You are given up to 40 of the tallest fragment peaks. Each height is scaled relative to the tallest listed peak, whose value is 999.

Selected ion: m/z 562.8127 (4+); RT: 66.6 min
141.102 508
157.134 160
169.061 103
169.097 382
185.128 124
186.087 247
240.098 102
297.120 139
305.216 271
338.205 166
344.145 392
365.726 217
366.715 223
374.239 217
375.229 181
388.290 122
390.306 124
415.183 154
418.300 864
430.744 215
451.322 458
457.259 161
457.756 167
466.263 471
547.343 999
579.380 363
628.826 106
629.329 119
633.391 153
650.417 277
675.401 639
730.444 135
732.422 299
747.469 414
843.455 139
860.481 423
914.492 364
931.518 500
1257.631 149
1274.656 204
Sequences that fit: not identified

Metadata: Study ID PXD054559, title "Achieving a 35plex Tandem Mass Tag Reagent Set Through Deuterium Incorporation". The sample comes from Homo sapiens. The peptides come from proteins digested with trypsin. Fragmentation mode: HCD.